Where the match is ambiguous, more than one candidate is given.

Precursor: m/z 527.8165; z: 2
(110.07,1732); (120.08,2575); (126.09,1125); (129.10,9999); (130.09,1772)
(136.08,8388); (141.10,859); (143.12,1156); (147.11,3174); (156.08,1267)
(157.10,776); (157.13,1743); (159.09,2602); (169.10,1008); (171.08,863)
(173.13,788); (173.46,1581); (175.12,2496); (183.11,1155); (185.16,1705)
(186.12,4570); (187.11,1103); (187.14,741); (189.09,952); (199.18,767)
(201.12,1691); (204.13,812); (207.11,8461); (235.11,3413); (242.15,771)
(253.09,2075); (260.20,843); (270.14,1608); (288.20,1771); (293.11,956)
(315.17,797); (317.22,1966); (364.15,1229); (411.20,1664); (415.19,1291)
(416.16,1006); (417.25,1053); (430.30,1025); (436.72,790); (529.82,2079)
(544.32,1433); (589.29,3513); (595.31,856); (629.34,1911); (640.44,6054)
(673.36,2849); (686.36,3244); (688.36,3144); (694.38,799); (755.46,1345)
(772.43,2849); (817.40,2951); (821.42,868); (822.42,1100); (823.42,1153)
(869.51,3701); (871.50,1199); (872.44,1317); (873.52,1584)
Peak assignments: 147.11 y(1), 260.20 y(2), 317.22 y(3), 430.30 y(4), 640.44 y(6), 755.46 y(7), 869.51 y(8), 186.12 b(2), 415.19 b(4), 129.10 y(1)-H2O, 130.09 y(1)-NH3, 169.10 b(2)-NH3
Candidate peptides:
1) GKNDPLLGLK: 99%
Molecular formula: C47H83N13O14 | Calculated mass: 1053.6182 Da | Backbone bonds with an ion: 7 of 9 | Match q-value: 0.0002 | Observed mass: 1053.618 Da | Residues the ladder does not order: G1-K2, P5-L6
Another precursor seems to contribute: AYEVGDEIR/2 at m/z 526.26, with 175.12 y(1), 235.11 b(2), 288.20 y(2), 364.15 b(3), 417.25 y(3), 589.29 y(5), 688.36 y(6), 817.40 y(7)

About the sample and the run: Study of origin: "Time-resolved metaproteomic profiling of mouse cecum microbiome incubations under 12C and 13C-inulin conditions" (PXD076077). Proteins were proteolysed with trypsin. Recorded with HCD fragmentation (instrument: Orbitrap Fusion).